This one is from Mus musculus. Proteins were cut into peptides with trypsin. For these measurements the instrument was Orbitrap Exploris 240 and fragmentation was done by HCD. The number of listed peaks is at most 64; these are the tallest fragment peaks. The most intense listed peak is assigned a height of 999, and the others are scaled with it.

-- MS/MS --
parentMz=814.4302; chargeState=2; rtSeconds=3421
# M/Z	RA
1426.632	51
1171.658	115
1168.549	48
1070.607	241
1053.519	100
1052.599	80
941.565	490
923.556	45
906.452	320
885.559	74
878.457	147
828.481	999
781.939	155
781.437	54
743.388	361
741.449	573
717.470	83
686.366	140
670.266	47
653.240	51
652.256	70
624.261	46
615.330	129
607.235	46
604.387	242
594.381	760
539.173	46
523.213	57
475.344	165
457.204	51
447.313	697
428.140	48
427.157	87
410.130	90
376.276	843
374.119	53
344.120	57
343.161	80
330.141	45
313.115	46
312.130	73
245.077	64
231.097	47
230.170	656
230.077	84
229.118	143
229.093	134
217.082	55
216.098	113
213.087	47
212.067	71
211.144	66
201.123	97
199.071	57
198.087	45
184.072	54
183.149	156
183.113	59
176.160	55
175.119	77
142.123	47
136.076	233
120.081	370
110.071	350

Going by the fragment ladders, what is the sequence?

The precursor appears at m/z 814.4302 with charge 2+; its neutral mass is 1626.846 Da.

Series: y; read from: C-terminus; start: water plus a proton (19.018):
y1 376.276: +357.258 = K(+229.16)
y2 447.313: +71.037 = A
y3 594.381: +147.068 = F
y4 741.449: +147.068 = F
y5 828.481: +87.032 = S
y6 941.565: +113.084 = L/I
y7 1070.607: +129.042 = E
y8 1171.658: +101.051 = T
Beyond the last y ion, up to the whole peptide (MH+): 456.20 = an unresolved gap

In the b series, reading runs from the N-terminus and begins at a proton (1.007):
b2 229.118: +228.111 = a gap that could be D + L/I, or E + V, or M + P
b3 343.161: +114.043 = N
b4 457.204: +114.043 = N

Combined: [228.111]NNTELSFFAK[TMT6plex]. These steps give only the mass of each gap. Leu and Ile weigh the same, so both are written L.

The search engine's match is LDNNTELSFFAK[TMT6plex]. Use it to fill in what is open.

Gap 228.111 -> LD (228.111)
Calculated mass 1626.846 Da; observed 1626.846 Da.

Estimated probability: 0.99
Annotated peaks:
y1: 376.28
y2: 447.31
y3: 594.38
y4: 741.45
y5: 828.48
y6: 941.57
y7: 1070.61
y8: 1171.66
b2: 229.12
b3: 343.16
b4: 457.20
y6-H2O: 923.56
y7-H2O: 1052.60
b6-NH3: 670.27
a2: 201.12
internal-NT-H2O: 198.09
internal-TE-H2O: 213.09
internal-NT: 216.10
internal-NN: 229.09
internal-DN: 230.08
internal-TE: 231.10
internal-NNT-H2O: 312.13
internal-NNT: 330.14
internal-DNN: 344.12
imm(F): 120.08
cleaved tag: 230.17